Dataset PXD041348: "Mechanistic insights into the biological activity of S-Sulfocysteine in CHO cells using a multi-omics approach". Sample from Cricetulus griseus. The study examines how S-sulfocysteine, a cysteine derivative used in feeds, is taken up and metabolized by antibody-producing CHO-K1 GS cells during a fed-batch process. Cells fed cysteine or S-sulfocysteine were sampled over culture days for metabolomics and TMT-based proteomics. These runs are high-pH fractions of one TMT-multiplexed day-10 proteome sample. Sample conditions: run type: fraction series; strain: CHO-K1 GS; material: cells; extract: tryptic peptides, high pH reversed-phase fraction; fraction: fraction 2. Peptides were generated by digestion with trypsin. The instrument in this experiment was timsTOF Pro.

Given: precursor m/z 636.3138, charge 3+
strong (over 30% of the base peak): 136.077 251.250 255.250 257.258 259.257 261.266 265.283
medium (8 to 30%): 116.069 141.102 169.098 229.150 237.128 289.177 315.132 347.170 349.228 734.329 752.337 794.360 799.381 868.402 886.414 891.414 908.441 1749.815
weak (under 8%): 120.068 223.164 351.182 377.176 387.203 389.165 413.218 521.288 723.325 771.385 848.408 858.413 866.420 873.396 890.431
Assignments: 136.08: immonium Y; 521.29: b2; 723.33: y5-NH3; 734.33: PAYMDR internal; 771.39: a4; 794.36: y6-NH3; 799.38: b4; 858.41: b12-NH3++; 868.40: b5-H2O; 886.41: b5; 890.43: y7-H2O; 891.41: y7-NH3; 908.44: y7
Sequence: (tmtpro)-SEDYSLPAYMDRR
Est. probability: 0.90
Alternative assignments: none in contention
Elemental formula: C76[13C]7H128N20[15N]2O27S; Theoretical neutral mass: 1905.9216 Da; Protein's organism: Cricetulus griseus; Precursor neutral mass: 1905.920 Da; Order taken from the database: S1-E2, D3-Y4, P7-R13